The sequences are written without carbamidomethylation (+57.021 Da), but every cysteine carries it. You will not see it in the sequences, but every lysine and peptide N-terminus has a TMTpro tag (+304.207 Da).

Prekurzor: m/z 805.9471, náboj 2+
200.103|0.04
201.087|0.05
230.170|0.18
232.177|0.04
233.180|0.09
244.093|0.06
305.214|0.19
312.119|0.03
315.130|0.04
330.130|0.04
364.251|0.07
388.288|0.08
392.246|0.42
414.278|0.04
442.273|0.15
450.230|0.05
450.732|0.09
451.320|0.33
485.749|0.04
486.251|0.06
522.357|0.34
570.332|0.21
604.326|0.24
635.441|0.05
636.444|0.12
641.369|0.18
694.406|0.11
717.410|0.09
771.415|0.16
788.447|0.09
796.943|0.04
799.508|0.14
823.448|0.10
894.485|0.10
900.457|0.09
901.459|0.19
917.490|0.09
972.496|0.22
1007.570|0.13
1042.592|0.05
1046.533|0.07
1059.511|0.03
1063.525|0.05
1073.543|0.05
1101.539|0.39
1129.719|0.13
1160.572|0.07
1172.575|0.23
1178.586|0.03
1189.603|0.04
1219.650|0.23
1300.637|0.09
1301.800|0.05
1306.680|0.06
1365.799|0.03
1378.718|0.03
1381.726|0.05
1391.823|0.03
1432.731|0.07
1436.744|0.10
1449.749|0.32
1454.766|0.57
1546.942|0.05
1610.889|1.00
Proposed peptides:
1. SPDLAEENK	0.99
PTMs: only the fixed ones
Elemental formula: C57[13C]14H117N13[15N]4O24
Calculated monoisotopic mass: 1609.8808 Da
Precursor mass error: -0.7 ppm
Matched intensity: 40%
Bond coverage: 7 of 8
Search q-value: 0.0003
Source protein: RalBP1-associated Eps domain-containing protein 1 isoform X1 (REPS1, A0A9F2N6W6)
Protein's organism: Python bivittatus
Order not fixed by the main ion series: P2-D3
Ions assigned:
1610.89 precursor
392.25 b1
451.32 y1
604.33 b3
1219.65 y8
305.21 tag ion
1007.57 y6
694.41 y3
823.45 y4
894.49 y5
788.45 b5
917.49 b6
717.41 b4
364.25 a1
1046.53 b7
1160.57 b8
796.94 precursor-18^2+
330.13 int. AEE
312.12 int. AEE-18

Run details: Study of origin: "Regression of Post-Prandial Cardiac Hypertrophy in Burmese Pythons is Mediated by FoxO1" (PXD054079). The sample derives from Python bivittatus. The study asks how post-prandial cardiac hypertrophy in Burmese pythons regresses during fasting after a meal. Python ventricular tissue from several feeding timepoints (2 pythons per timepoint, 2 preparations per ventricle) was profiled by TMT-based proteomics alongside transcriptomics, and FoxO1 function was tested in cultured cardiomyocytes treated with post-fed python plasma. Digested with trypsin. What were the spectra measured on? Q Exactive HF-X. Multiply charged fragments may be listed at their singly charged m/z, since the data were charge-deconvoluted.